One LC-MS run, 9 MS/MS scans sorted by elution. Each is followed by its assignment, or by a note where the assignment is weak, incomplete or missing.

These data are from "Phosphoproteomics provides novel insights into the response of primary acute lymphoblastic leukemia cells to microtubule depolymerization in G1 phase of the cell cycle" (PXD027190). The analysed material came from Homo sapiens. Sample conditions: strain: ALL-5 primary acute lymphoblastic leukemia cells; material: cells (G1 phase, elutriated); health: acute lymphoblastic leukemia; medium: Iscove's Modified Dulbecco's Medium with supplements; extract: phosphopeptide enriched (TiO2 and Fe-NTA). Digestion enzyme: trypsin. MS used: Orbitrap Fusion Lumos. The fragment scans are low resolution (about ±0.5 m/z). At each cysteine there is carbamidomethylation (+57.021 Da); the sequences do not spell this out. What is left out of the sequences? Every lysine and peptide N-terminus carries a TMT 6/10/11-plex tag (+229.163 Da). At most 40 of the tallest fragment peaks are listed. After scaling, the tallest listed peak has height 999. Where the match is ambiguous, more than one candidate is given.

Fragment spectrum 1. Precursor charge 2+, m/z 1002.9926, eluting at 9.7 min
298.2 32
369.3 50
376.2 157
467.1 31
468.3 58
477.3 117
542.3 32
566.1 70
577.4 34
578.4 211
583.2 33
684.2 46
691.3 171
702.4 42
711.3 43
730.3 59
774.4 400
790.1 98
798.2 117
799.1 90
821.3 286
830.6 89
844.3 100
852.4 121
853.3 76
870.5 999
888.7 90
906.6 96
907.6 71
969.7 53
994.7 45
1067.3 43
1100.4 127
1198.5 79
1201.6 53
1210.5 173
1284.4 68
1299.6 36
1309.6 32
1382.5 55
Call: no reliable match

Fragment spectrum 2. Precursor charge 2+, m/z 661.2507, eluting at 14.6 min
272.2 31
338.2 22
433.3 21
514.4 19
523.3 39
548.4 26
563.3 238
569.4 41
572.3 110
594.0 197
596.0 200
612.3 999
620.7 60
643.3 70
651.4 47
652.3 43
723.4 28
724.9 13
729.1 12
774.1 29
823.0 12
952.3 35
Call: not identified

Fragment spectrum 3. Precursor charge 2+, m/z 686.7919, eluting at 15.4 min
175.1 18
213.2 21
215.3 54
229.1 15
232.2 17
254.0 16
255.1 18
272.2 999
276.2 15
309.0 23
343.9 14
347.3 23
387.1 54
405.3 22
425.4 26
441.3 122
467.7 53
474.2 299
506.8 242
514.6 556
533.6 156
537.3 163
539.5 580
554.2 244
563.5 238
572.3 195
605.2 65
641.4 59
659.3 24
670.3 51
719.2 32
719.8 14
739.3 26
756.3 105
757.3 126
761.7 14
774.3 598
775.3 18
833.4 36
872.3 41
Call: unassigned

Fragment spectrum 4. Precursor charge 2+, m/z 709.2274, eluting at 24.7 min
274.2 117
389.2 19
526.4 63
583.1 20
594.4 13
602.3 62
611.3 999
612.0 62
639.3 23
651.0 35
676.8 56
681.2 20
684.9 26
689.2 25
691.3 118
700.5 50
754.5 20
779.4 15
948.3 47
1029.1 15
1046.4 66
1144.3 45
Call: no reliable match

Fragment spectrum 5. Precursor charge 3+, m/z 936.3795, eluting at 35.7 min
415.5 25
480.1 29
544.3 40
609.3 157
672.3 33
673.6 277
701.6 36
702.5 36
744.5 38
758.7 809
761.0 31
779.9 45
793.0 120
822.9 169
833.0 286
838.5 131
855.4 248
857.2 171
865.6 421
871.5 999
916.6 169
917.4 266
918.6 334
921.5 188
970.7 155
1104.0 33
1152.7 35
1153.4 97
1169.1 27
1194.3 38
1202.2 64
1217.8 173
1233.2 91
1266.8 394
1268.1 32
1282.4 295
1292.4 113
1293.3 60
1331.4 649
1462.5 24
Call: none found

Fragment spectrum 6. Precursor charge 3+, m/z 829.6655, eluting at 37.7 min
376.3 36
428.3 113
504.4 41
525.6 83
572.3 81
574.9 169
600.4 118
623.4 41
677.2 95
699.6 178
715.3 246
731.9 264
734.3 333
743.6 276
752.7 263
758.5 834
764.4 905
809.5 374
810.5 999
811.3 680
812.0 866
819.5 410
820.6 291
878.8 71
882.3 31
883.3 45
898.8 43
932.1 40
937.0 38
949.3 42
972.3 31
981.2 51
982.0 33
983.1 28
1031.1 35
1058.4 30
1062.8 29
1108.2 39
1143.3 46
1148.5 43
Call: not identified

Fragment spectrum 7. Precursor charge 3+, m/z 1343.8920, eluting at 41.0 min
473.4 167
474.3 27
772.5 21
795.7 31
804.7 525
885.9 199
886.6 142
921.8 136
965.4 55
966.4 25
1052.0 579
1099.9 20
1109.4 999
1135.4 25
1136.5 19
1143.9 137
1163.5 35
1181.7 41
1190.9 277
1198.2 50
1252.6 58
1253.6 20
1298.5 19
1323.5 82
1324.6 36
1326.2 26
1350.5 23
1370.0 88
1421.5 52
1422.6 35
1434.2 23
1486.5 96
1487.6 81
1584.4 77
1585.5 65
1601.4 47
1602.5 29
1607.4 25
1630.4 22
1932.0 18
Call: unknown

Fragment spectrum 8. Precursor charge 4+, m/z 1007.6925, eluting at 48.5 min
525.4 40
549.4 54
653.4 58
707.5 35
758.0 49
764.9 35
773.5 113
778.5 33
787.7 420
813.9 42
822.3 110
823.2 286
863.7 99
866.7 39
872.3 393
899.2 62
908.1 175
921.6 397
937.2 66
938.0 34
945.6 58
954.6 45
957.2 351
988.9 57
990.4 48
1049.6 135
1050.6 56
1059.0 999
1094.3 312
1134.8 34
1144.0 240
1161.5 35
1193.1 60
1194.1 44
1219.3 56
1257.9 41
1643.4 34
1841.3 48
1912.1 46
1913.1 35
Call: none found

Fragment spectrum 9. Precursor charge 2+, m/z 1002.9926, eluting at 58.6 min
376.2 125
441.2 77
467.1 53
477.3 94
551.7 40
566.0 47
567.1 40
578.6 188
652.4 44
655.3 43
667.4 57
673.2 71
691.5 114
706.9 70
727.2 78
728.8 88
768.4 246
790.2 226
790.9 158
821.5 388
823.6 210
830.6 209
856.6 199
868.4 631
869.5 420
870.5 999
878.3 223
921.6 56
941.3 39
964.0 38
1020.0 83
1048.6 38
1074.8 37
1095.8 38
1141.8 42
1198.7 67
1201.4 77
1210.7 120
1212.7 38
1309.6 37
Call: no confident match